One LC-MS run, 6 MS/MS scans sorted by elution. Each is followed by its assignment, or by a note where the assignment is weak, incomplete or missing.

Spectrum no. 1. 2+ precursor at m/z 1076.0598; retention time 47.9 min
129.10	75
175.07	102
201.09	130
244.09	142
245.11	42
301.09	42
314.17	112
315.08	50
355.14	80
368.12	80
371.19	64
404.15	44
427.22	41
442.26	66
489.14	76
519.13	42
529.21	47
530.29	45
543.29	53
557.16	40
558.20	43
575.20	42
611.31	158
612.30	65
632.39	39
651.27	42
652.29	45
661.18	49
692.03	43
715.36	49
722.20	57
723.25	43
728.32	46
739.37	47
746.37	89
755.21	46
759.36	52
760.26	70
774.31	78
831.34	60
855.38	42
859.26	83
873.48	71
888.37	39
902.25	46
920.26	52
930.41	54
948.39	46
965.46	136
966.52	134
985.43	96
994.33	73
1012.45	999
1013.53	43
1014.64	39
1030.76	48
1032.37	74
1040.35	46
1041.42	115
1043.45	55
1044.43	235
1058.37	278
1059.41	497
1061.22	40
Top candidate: GE(me)ILGGM(ox)AAVEQPEKPAAQPK
Certainty: probable
Molecular formula: C93H155N25O31S
Intensity explained: 25%
Precursor neutral mass: 2150.105 Da
Peak identities: y1-H2O 129.10; b2 201.09; y2 244.09; b3 314.17; y3-NH3 355.14; b4 427.22; y6 611.31; y6 isotope 612.30; y7 739.37; b8 759.36; y9-NH3 948.39; y9 965.46; b11-NH3 1041.42; b11 1058.37

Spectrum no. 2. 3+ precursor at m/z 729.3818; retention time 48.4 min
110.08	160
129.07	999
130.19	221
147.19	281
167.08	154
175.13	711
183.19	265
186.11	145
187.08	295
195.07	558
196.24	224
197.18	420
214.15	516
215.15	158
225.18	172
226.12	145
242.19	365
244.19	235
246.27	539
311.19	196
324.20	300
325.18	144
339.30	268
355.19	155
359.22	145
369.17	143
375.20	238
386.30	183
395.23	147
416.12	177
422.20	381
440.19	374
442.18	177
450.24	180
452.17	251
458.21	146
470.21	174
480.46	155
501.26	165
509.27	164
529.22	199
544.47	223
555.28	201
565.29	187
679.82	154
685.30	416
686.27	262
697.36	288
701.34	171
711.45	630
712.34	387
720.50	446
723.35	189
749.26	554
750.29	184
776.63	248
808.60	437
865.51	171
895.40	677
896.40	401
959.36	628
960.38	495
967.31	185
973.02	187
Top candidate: QLNTLGQDDIKPIPSDM(ox)KR selected as M+1
Certainty: probable
Molecular formula: C92H157N27O32S
Intensity explained: 27%
From protein: Uncharacterized protein (SPN3US_0254, G5DEZ7)
Precursor neutral mass: 2185.124 Da (M+1 peak)
Peak identities: y1 175.13; a2 214.15; b2-NH3 225.18; b2 242.19; y6²⁺ 375.20; b4-NH3 440.19; y3 450.24; y8²⁺ 480.46; y9²⁺ 544.47; y4 565.29; prec-H2O³⁺ 723.35; y6 749.26; y6 isotope 750.29; y14²⁺ 808.60; y8 959.36

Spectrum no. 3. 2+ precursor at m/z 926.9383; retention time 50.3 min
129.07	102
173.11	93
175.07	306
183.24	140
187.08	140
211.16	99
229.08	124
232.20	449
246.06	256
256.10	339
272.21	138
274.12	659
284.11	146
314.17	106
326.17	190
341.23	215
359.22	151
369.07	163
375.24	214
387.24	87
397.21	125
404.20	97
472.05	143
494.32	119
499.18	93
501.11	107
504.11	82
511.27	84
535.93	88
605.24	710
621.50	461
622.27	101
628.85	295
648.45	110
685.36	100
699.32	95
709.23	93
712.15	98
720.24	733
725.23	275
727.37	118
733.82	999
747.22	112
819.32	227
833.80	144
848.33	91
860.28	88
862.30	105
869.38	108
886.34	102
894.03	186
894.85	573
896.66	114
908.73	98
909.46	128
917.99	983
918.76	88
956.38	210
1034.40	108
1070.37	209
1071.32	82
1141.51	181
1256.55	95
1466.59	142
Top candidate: ADSLPLDANHVN(deam)TEEAR
Certainty: secure
Molecular formula: C76H121N23O31
Intensity explained: 59%
Precursor neutral mass: 1851.862 Da
Peak identities: y1 175.07; b2 187.08; y2-NH3 229.08; y2 or a3 246.06; b3-H2O 256.10; b3 274.12; a4 359.22; b4-H2O 369.07; y3 375.24; b4 387.24; y4 504.11; y9²⁺ 535.93; y5 605.24; y11²⁺ 628.85; y12²⁺ 685.36; y6 720.24; y13²⁺ 733.82; y7 819.32; y15²⁺ 833.80; a9 869.38; prec-H2O²⁺ 917.99; y8 956.38; b10 1034.40; y9 1070.37; y9 isotope 1071.32; y10 1141.51; y11 1256.55; y13 1466.59

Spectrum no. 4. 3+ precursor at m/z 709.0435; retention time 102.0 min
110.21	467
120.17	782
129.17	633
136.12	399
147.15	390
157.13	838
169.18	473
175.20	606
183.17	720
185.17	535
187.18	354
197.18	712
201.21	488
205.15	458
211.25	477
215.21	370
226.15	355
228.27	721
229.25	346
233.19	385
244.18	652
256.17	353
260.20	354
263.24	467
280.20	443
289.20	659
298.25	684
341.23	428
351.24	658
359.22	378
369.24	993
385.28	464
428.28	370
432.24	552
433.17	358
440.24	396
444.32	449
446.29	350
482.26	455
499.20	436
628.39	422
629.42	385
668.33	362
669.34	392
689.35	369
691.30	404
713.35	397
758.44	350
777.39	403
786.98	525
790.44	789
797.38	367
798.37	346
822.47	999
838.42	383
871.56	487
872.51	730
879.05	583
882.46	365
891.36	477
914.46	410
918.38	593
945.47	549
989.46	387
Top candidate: (+26)-LGTALAMAVDHEIGM(ox)VSLVR
Certainty: outside chance
Next best: (+26)-LGTALAM(ox)AVDHEIGMVSLVR [outside chance]
Precursor neutral mass: 2124.109 Da
Peak identities, assuming the first: imm(H) 110.21; a2 169.18; y1 175.20; b2 197.18; b3 298.25; b4 369.24; b5 482.26; y7 777.39; y14²⁺ 786.98; y15²⁺ 822.47; y16²⁺ 879.05; y17²⁺ 914.46

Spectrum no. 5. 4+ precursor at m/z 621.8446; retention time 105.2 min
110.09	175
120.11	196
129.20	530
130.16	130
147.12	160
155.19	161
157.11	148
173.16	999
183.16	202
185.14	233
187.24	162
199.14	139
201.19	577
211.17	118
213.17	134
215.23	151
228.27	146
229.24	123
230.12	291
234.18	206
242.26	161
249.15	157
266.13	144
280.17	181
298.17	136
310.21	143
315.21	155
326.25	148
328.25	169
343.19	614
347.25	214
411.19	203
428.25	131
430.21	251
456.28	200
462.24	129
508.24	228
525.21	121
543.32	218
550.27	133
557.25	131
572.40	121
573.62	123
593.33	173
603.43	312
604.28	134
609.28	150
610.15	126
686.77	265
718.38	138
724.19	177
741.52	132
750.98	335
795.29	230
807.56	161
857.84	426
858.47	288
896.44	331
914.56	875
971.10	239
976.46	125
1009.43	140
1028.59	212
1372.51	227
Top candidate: LSLNDIITLKPEHLTWFDLSK selected as M+1
Certainty: secure
Molecular formula: C116H183N27O33
Intensity explained: 50%
From protein: Uncharacterized protein (SPN3US_0091, G5DEI4)
Precursor neutral mass: 2483.349 Da (M+1 peak)
Peak identities: imm(H) 110.09; imm(F) 120.11; y1-H2O 129.20; y1 147.12; a2 173.16; b2-H2O 183.16; b2 201.19; y2 234.18; y3 347.25; b4 428.25; y4 462.24; b5-H2O 525.21; b5 543.32; y14³⁺ 572.40; y5 609.28; y18³⁺ 724.19; y12²⁺ 750.98; y6 795.29; y13²⁺ 807.56; y14²⁺ 857.84; y7 896.44; y15²⁺ 914.56; y16²⁺ 971.10; y8 1009.43; y17²⁺ 1028.59

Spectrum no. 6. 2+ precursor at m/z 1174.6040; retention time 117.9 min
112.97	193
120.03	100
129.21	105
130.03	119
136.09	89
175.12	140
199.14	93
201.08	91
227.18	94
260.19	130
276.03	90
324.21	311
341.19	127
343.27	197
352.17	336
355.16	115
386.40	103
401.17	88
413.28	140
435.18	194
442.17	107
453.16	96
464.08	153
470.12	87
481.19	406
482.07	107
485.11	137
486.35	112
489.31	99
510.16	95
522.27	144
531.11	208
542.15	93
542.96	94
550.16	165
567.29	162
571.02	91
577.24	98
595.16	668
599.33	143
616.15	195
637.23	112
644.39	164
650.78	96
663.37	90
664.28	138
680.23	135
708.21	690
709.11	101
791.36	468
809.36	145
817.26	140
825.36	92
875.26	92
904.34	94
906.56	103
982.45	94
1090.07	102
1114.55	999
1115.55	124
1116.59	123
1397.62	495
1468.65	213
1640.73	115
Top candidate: (cam)-M(ox)FENITAAPADPILGLADLFR
Certainty: favoured
Precursor neutral mass: 2347.193 Da
Peak identities: imm(F) 120.03; y1 175.12; a2 324.21; b2 352.17; y3 435.18; a3 453.16; b3 481.19; b3 isotope 482.07; y4 550.16; a4 567.29; b4-H2O 577.24; b4 595.16; y12²⁺ 650.78; a5 680.23; b5 708.21; b5 isotope 709.11; y7 791.36; b6 809.36; y8 904.34; y10 1114.55; y10 isotope 1115.55; y13 1397.62; y14 1468.65; y16 1640.73

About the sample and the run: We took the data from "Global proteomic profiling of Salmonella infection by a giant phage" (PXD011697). The sample originates from Salmonella phage SPN3US. Recorded for this sample: material: cells; medium: M9CA medium with glucose. Protein cleavage by trypsin. Instrument = Orbitrap Fusion Lumos. Low-resolution MS/MS; allow 0.5 m/z on fragment masses.